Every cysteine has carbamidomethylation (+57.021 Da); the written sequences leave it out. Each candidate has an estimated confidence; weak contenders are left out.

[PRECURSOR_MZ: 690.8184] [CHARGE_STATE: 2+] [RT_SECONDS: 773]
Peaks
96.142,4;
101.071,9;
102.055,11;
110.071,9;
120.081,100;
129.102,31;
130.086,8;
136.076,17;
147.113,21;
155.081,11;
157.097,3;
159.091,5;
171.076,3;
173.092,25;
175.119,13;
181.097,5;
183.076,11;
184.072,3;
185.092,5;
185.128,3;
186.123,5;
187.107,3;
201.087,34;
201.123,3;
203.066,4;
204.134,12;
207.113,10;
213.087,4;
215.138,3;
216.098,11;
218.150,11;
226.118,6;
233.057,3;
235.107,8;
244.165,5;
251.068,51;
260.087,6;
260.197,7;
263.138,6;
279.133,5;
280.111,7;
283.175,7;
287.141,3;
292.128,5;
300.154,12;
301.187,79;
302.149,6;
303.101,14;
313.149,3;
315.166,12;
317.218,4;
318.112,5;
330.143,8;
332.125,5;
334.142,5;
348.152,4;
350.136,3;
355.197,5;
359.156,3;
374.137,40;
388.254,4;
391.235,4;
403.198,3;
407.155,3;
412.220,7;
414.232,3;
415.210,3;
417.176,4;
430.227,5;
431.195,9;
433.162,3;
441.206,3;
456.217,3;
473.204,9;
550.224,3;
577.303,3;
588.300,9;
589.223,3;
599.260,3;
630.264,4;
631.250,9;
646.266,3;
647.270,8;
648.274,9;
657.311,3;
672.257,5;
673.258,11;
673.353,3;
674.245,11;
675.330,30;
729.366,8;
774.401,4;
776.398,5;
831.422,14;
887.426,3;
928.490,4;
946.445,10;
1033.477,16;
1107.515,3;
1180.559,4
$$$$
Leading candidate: EAFSDGVSGTEPGK
Match probability: 99%
PTMs: none
Precursor mass error: +1.3 ppm
Backbone bonds with an ion: 11 of 13
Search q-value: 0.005
Observed mass: 1379.622 Da
Fragment annotation: 147.113 [y1], 204.134 [y2], 301.187 [y3], 430.227 [y4], 588.300 [y6], 675.330 [y7], 774.401 [y8], 831.422 [y9], 946.445 [y10], 1033.477 [y11], 1180.559 [y12], 201.087 [b2], 348.152 [b3], 129.102 [y1-H2O], 130.086 [y1-NH3], 186.123 [y2-H2O], 187.107 [y2-NH3], 283.175 [y3-H2O], 412.220 [y4-H2O], 657.311 [y7-H2O], 183.076 [b2-H2O], 330.143 [b3-H2O], 417.176 [b4-H2O], 589.223 [b6-H2O], 102.055 [a1], 173.092 [a2], 155.081 [int PG], 157.097 [int GV], 203.066 [int SD], 207.113 [int FS-CO], 235.107 [int FS], 260.087 [int SDG], 332.125 [int FSD-H2O], 350.136 [int FSD], 359.156 [int SDGV], 407.155 [int FSDG], 120.081 [imm. F]

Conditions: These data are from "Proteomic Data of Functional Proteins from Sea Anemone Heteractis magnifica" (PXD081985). Tissue lysed in urea buffer with protease inhibitors, 10 kDa ultrafiltration, TCEP reduction, iodoacetamide alkylation, acetone precipitation, trypsin digestion, C18 desalting; Easy-nanoLC 1200 with Q Exactive Plus, positive mode, HCD data-dependent acquisition. Conditions of this sample: organism: Heteractis magnifica; material: tentacle tissue. Digestion: trypsin. Fragmentation mode: HCD.